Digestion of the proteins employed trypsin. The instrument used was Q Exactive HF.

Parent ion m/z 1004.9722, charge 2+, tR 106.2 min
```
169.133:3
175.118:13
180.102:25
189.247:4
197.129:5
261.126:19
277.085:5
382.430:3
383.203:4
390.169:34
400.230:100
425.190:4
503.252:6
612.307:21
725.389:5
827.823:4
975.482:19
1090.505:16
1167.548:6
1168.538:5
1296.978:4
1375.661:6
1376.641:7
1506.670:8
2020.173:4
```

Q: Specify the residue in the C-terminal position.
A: Arginine, i.e. R.

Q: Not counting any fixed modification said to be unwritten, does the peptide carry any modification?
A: Yes; oxidation on M2.

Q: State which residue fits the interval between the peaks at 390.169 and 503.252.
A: With a residue mass of 113.084, leucine or isoleucine (L/I) matches the gap of 113.083.

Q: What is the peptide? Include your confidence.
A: IM(+15.99)ELMDAVDSYIPDPQR, 0.99

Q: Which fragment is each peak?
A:
| m/z | ion |
|---|---|
| 175.12 | y(1) |
| 400.23 | y(3) |
| 612.31 | y(5) |
| 725.39 | y(6) |
| 975.48 | y(8) |
| 1090.51 | y(9) |
| 1375.66 | y(12) |
| 1506.67 | y(13) |
| 261.13 | b(2) |
| 390.17 | b(3) |
| 503.25 | b(4) |
| 383.20 | y(3)-NH3 |
| 197.13 | b(2)-CH4SO |
| 277.09 | int(M(+15.99)E) |

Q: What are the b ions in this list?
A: b2, b3 and b4.

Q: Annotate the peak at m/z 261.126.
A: The signal at m/z 261.126 is annotated b(2): the first 2 residues (IM), charge 1+.

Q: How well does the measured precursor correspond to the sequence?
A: The calculated m/z is 1004.9714, so the error is +0.8 ppm.